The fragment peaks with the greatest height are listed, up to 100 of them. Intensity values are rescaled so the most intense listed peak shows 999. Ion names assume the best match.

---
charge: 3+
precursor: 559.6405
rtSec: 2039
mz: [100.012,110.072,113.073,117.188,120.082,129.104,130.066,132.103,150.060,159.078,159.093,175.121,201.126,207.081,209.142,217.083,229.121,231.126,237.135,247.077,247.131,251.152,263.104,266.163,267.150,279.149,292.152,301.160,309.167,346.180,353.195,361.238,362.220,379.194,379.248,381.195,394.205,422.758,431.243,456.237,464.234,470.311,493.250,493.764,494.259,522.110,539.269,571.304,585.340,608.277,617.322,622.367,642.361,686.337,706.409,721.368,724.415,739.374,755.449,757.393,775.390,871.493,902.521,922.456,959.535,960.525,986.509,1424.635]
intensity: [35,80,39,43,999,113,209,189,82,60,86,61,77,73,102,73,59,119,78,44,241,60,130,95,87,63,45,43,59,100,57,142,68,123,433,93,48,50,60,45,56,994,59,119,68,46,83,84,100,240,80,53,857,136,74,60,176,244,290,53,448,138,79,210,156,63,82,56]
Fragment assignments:
| m/z | ion |
|---|---|
| 110.07 | immonium H |
| 120.08 | immonium F |
| 159.08 | int(TG) |
| 159.09 | immonium W |
| 175.12 | y1 |
| 209.14 | a2 |
| 237.14 | b2 |
| 309.17 | b5 2+ |
| 379.19 | b7-H2O 2+ |
| 381.20 | int(PPW) |
| 431.24 | b4 |
| 470.31 | y4 |
| 585.34 | y5 |
| 617.32 | b5 |
| 642.36 | y6 |
| 686.34 | int(PPWTGF) |
| 755.45 | y7 |
| 757.39 | b7-H2O |
| 775.39 | b7 |
| 902.52 | y8 |
| 922.46 | b8 |
| 959.54 | y9 |
Candidate: HVPPWTGFIGDPVVR
Certainty: high, 99%
PTMs: none | Elemental formula: C80H117N21O19 | Theoretical neutral mass: 1675.8835 Da | Explained intensity: 53% | Backbone bonds with an ion: 10 of 14 | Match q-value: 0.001 | Cleavage: one end was not made by the enzyme | Order not fixed by the main ion series: H1-V2, P12-V14

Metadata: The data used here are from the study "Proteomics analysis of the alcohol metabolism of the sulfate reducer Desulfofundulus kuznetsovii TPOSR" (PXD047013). The analysed material came from Desulfofundulus sp. TPOSR. The sample: strain: TPOSR (DSM 110707); genome: GCF_011393055.1; material: cells; treatment: methanol (20 mM) as electron donor; time: mid-exponential phase. The proteins underwent trypsin digestion. Which instrument and fragmentation? Orbitrap Exploris 480 and HCD.